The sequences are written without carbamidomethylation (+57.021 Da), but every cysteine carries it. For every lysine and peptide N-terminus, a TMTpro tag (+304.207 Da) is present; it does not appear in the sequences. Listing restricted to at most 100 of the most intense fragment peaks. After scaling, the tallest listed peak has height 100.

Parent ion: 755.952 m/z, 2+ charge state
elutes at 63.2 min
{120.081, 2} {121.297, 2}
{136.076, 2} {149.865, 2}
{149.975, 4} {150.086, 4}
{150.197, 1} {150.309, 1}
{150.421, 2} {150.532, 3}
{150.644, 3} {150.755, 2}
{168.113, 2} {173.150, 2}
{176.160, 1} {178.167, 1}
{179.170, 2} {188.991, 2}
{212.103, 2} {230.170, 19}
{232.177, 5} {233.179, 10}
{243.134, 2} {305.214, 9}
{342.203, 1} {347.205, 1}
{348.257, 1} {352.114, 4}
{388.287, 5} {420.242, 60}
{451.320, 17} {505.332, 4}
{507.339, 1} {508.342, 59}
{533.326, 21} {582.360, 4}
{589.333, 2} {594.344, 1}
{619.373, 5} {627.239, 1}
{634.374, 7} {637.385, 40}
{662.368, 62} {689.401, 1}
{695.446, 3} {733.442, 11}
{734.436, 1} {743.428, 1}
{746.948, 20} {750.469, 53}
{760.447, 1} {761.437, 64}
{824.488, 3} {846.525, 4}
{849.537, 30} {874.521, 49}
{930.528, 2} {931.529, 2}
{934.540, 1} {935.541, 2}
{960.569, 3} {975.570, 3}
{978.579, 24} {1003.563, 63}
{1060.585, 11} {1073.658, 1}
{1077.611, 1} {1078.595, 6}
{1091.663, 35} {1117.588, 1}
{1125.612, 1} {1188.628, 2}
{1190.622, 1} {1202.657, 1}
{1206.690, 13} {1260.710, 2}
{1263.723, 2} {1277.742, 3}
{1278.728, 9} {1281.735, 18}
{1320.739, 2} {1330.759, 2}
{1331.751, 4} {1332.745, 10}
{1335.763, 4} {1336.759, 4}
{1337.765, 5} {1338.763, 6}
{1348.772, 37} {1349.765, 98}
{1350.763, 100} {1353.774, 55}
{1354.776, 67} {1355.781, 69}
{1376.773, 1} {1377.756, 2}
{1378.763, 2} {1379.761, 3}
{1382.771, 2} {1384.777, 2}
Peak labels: 451.320 y1 +K | 508.342 y2 +G | 637.385 y3 +E | 750.469 y4 +L | 849.537 y5 +V | 978.579 y6 +E | 1091.663 y7 +I | 420.242 b1 +D | 533.326 b2 +I | 662.368 b3 +E | 761.437 b4 +V | 874.521 b5 +L | 1003.563 b6 +E | 1060.585 b7 +G | 619.373 y3-18 | 733.442 y4-17 | 960.569 y6-18 | 1073.658 y7-18 | 743.428 b4-18 | 505.332 a2 | 634.374 a3 | 846.525 a5 | 975.570 a6 | 746.948 parent-18^2 | 243.134 internal IE | 342.203 internal IEV | 305.214 cleaved tag
Best match: DIEVLEGK
ID confidence: confident
Molecular formula: C55[13C]14H117N11[15N]4O21; Share of listed intensity explained: 50%; Backbone bonds with an ion: 7 of 7; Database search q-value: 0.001; Protein: Ankyrin-3 (Ank3, G5E8K5); Protein's organism: Mus musculus

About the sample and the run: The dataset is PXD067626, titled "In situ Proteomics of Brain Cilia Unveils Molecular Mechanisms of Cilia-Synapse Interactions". Biological source: Mus musculus. Digestion protease: trypsin. Fragmented using HCD.